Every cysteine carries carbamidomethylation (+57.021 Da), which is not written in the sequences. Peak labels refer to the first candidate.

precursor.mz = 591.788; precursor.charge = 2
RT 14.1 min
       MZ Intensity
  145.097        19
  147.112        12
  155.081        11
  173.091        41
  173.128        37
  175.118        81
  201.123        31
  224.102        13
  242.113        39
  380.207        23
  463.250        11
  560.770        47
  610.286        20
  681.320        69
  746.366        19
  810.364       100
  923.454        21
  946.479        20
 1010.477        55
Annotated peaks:
mz,ion
145.097,a2
147.112,y1
155.081,b2-H2O
173.091,b2
173.128,internal-SL-CO
201.123,internal-SL
242.113,b3-H2O
463.250,y4
610.286,y5
681.320,y6
746.366,y7-CH4SO
810.364,y7
923.454,y8
946.479,y9-CH4SO
1010.477,y9
Match: ATSLEAM[Oxidation]TSQK
Conf.: 0.99
Other candidates: none
Mods: oxidation on M7 | Molecular formula: C47H83N13O20S | Monoisotopic mass: 1181.5598 Da | Explained intensity: 75% | Bond coverage: 7 of 10 | Measured neutral mass: 1181.561 Da | Residues whose order the peaks leave open: A1-T2, T8-Q10

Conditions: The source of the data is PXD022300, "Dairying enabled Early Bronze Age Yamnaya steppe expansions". Conditions of this sample: organism: Homo sapiens; material: dental calculus (ancient). The peptides come from proteins digested with trypsin. Measurements were performed with Q Exactive HF as the instrument.